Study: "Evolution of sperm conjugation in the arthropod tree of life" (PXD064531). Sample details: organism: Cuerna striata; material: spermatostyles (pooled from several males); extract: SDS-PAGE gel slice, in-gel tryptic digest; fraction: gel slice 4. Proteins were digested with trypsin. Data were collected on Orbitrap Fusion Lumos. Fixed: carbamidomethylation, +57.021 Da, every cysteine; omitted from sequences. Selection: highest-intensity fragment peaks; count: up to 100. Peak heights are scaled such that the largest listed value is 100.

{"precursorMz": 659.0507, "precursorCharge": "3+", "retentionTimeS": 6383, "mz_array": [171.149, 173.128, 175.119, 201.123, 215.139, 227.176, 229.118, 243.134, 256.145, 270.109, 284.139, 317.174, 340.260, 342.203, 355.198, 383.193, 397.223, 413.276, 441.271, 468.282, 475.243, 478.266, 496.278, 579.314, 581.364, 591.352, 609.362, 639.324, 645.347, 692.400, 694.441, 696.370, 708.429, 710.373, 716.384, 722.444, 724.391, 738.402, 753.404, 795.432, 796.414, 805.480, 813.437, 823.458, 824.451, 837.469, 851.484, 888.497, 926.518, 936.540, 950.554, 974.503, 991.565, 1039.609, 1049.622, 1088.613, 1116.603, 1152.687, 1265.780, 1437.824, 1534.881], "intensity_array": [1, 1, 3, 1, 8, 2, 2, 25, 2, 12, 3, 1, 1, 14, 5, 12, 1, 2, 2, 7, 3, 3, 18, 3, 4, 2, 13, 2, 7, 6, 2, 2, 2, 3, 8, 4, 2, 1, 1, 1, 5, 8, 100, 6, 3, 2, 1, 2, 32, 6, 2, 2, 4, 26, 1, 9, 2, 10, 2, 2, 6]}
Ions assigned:
- y1, 175.119
- int(EV-28), 201.123
- a2, 215.139
- int(LL), 227.176
- int(EV), 229.118
- b2, 243.134
- int(PGD), 270.109
- int(LLI), 340.260
- b3, 342.203
- int(PGDL), 383.193
- a4, 413.276
- b4, 441.271
- y3, 475.243
- int(PGDLL), 496.278
- int(PGDLLI), 609.362
- int(PAGIYH), 639.324
- y5, 645.347
- b7, 710.373
- y6, 716.384
- y7-17, 796.414
- y7, 813.437
- b8, 823.458
- y8, 926.518
- b9, 936.540
- y9, 1039.609
- b10, 1049.622
- y10, 1152.687
- y11, 1265.780
- y13, 1437.824
- y14, 1534.881
First choice: IEVVPGDLLIIPAGIYHR
Assignment confidence: 0.99
Other contenders: none
Modified residues: none
Elemental formula: C93H151N23O24
Calculated monoisotopic mass: 1974.1302 Da
Precursor mass error: +0.0 ppm
Matched intensity: 79%
Bond coverage: 13 of 17
Protein match: Acireductone dioxygenase (g.30535, A0A1B6GRQ5)
Location: 118-135
Precursor neutral mass: 1974.130 Da
Order not shown by the fragments: I1-E2, G6-D7, G14-I15, Y16-H17
Probable co-eluting peptide: NDPWLLADFVK [z=2] - y5 579.314, y6 692.400, y7 805.480, y8 991.565, y9 1088.613